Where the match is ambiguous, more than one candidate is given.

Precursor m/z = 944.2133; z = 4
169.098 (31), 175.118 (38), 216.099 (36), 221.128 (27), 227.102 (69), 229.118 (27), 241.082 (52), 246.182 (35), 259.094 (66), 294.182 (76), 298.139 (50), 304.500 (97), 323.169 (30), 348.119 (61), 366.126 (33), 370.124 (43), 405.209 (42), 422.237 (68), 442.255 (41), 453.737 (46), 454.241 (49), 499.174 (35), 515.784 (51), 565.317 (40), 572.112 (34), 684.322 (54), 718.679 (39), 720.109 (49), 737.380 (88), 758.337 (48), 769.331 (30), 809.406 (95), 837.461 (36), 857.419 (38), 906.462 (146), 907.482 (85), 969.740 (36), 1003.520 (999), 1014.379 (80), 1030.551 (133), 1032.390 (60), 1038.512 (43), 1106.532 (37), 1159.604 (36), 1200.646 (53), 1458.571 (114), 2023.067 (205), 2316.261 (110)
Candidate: EEEEEEKEPEAEPPVPPQVSVEVALPPPAEHEVK
ID confidence: 0.60
Other candidates: none of these (0.40)
Peak assignments:
| m/z | ion |
|---|---|
| 246.182 | y2 |
| 809.406 | y7 |
| 405.209 | y7 2+ |
| 906.462 | y8 |
| 453.737 | y8 2+ |
| 1003.520 | y9 |
| 2023.067 | y19 |
| 2316.261 | y22 |
| 259.094 | b2 |
| 1032.390 | b8 |
| 1458.571 | b12 |
| 241.082 | b2-H2O |
| 370.124 | b3-H2O |
| 499.174 | b4-H2O |
| 1014.379 | b8-H2O |
| 169.098 | internal PA |
| 227.102 | internal EP |
| 229.118 | internal VE |
| 294.182 | internal PPV |
| 298.139 | internal PEA |
| 323.169 | internal PPQ |
| 422.237 | internal VPPQ |
| 454.241 | y8 2+ isotope |

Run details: Organism(s): Homo sapiens. Sample details: material: cells; extract: streptavidin pull-down of biotinylated proteins. Enzyme: trypsin. MS/MS acquired on Q Exactive HF. Multiply charged fragments may be listed at their singly charged m/z, since the data were charge-deconvoluted.